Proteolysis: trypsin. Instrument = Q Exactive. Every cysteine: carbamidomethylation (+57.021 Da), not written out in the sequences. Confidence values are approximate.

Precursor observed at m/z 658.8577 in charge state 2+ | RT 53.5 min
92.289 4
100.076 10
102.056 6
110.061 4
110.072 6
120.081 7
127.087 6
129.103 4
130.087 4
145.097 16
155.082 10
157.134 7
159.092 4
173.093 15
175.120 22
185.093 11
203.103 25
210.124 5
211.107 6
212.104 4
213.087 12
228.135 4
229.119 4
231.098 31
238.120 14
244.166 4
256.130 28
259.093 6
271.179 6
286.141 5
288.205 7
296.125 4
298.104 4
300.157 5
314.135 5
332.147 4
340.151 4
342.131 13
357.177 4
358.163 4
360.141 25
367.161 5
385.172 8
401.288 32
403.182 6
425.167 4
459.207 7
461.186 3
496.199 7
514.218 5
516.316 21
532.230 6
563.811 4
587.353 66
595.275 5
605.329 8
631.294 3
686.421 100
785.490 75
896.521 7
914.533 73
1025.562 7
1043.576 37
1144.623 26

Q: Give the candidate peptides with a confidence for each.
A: {"ATTEEVVADILR": "99%"}

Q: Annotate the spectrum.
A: 102.056 -> immonium E, 145.097 -> a2, 155.082 -> b2-H2O, 173.093 -> b2, 175.120 -> y1, 185.093 -> int. TT-H2O, 203.103 -> int. TT, 211.107 -> int. EV-H2O, 213.087 -> int. TE-H2O, 229.119 -> int. EV, 231.098 -> int. TE, 256.130 -> b3-H2O, 259.093 -> int. EE, 271.179 -> y2-NH3, 286.141 -> int. VAD, 288.205 -> y2, 300.157 -> int. ADI, 314.135 -> int. TTE-H2O, 332.147 -> int. TTE, 340.151 -> int. EEV-H2O, 342.131 -> int. TEE-H2O, 358.163 -> int. EEV, 360.141 -> int. TEE, 385.172 -> b4-H2O, 401.288 -> y3, 403.182 -> b4, 459.207 -> int. TEEV, 461.186 -> int. TTEE, 514.218 -> b5-H2O, 516.316 -> y4, 532.230 -> b5, 563.811 -> y10-H2O++, 587.353 -> y5, 631.294 -> b6, 686.421 -> y6, 785.490 -> y7, 896.521 -> y8-H2O, 914.533 -> y8, 1025.562 -> y9-H2O, 1043.576 -> y9, 1144.623 -> y10

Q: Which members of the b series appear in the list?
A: b2, b4, b5 and b6.

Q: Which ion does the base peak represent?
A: m/z 686.421 is identified as y6, representing the last 6 residues (VADILR), charge 1+.